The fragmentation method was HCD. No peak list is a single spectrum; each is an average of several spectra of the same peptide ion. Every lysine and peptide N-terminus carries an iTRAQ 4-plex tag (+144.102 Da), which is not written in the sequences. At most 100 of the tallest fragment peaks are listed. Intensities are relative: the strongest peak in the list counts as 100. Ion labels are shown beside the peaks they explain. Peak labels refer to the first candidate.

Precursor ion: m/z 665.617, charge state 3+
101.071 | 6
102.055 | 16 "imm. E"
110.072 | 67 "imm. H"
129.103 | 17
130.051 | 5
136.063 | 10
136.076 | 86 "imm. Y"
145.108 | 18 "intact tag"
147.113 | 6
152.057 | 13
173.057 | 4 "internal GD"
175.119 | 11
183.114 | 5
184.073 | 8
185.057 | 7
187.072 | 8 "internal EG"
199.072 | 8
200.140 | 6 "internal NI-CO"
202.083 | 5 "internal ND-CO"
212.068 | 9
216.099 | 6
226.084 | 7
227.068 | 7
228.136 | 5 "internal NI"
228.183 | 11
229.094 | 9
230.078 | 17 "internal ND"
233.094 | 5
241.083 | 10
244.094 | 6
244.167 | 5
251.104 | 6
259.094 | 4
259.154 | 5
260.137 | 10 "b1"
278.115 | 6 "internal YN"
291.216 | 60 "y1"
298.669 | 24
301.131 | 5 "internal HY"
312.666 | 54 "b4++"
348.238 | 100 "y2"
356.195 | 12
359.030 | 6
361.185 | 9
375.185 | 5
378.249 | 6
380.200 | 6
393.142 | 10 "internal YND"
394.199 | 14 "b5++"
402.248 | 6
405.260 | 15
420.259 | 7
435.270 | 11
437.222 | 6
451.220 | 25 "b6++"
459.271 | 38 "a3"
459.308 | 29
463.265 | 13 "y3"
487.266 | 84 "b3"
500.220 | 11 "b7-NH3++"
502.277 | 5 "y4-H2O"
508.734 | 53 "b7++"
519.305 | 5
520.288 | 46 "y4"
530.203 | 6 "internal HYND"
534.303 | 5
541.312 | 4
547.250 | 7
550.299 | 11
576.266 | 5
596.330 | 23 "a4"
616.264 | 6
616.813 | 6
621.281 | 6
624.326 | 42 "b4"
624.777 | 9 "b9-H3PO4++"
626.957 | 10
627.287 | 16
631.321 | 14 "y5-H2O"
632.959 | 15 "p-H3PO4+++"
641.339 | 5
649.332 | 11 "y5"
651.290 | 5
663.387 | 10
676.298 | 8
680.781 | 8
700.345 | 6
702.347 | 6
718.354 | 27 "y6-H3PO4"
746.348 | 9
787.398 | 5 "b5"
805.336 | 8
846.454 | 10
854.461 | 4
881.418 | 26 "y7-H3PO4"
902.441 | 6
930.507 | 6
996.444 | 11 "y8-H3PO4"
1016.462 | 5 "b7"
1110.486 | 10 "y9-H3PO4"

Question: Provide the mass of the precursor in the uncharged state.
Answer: 1993.829 Da, where the mass equals 3 times (m/z − 1.00728).

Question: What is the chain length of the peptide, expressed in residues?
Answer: Residue count: 14.

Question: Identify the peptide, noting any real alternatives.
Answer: DNIHYNDYS[Phospho]EGDGK
Estimated probability: 0.99
Could also be: nothing close

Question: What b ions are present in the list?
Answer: b1, b3, b4, b5, b6 and b7.

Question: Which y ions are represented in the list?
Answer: y1, y2, y3, y4 and y5.

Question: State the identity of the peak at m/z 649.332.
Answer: The signal at m/z 649.332 is annotated y5: the last 5 residues (EGDGK), charge 1+.